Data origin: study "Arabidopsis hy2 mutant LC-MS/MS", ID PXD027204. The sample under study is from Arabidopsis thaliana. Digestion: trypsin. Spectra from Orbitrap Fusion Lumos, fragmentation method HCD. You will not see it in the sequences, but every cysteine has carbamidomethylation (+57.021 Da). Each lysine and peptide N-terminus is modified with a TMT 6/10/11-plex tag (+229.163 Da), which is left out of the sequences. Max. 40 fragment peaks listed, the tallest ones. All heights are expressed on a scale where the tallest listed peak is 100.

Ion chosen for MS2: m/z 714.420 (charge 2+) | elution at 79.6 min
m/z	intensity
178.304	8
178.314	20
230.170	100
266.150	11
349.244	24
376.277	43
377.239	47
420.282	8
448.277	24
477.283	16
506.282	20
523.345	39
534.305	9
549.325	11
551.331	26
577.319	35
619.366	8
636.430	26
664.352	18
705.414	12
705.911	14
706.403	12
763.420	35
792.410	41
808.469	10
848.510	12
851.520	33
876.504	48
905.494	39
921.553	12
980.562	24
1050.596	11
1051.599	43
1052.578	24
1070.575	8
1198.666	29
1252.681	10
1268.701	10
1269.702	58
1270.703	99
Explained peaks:
- y(1), 376.28
- y(2), 523.35
- y(3), 636.43
- y(5), 851.52
- y(6), 980.56
- y(7), 1051.60
- b(1), 377.24
- b(2), 448.28
- b(3), 577.32
- b(4), 664.35
- b(5), 792.41
- b(6), 905.49
- a(1), 349.24
- a(2), 420.28
- a(3), 549.33
- p-H2O(2+), 705.41
- p-NH3(2+), 705.91
- cleaved tag, 230.17
Matches:
1. FAESQLFK | 99%
PTMs: only the fixed ones; Molecular formula: C62[13C]8H108N12[15N]2O17; Calculated monoisotopic mass: 1426.8226 Da; Explained intensity: 54%; Cleavages seen: 7 of 7; Neutral mass: 1426.825 Da; Order taken from the database: none